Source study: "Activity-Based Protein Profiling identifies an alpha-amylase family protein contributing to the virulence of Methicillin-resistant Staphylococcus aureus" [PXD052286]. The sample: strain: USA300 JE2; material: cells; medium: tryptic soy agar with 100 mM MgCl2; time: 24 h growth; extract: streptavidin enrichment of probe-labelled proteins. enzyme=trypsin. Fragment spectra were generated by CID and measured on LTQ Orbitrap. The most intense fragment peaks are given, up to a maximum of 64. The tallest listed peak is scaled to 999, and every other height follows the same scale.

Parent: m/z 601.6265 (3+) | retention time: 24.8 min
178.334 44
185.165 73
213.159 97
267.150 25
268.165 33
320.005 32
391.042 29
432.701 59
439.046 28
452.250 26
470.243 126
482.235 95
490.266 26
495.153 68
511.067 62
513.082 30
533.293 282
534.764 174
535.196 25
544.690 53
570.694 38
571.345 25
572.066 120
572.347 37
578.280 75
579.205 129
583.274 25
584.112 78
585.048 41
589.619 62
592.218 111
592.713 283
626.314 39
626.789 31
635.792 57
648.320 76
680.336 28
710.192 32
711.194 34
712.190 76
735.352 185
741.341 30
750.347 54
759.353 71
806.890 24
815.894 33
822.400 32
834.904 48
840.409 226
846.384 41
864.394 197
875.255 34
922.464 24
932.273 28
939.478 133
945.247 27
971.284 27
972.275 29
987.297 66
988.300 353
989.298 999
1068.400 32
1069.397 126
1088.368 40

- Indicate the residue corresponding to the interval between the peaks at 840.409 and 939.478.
  Taking the difference yields 99.069, in agreement with valine (V), residue mass 99.068.

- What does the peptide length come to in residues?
  17 residues long.

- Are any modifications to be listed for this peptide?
  No, nothing to report.

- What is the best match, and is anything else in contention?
  ATLPNEDVVESDPSTTK (confident)

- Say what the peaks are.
  y5 (533.293) | b8 (840.409) | y8 (864.394) | y7 (735.352) | b9 (939.478) | y9 2+ (482.235) | y6 (648.320) | y14 2+ (759.353) | y8 2+ (432.701) | y14-H2O 2+ (750.347) | y8-H2O (846.384) | b6 (626.314) | y15 2+ (815.894) | b3-H2O (268.165) | b8-H2O (822.400) | b7 (741.341) | y5 2+ (267.150) | y15-H2O 2+ (806.890)

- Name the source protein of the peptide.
  Small ribosomal subunit protein bS1 (rpsA, Q99U14), residues 349 to 365.

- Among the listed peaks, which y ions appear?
  y5, y6, y7, y8, y9, y14 and y15.

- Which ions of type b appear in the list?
  b6, b7, b8 and b9.

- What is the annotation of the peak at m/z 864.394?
  The ion y8 gives the peak at m/z 864.394; it corresponds to the last 8 residues (ESDPSTTK), charge 1+.